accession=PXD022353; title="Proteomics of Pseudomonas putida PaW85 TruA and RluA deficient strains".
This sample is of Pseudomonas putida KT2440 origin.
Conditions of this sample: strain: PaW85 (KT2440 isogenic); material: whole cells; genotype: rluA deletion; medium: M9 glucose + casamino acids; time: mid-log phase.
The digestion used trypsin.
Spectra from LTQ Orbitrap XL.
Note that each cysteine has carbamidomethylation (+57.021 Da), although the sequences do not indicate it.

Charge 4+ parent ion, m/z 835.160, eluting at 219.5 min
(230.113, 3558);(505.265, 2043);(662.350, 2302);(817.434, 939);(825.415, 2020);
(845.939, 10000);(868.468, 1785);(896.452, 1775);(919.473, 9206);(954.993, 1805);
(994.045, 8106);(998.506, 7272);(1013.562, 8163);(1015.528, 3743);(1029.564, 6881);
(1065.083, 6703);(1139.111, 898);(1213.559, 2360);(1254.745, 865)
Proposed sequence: KAYDLAYATDTESAFGGIIAFNRELDGETAK
Match confidence: 90%
Modified residues: none | Explained intensity: 49% | Backbone bonds with an ion: 10 of 30 | Protein: Bifunctional purine biosynthesis protein PurH (purH, Q88DK3) | Protein positions: 307-337 | Protein's organism: Pseudomonas putida | Neutral mass: 3336.611 Da | Residues whose order the peaks leave open: K1-A6, T9-T11, G17-D26, G27-K31
Ions assigned:
505.265: y5
662.350: b6
817.434: y15++
825.415: b7
845.939: y16++
896.452: b8
919.473: y17++
954.993: y18++
998.506: y19++
1213.559: b11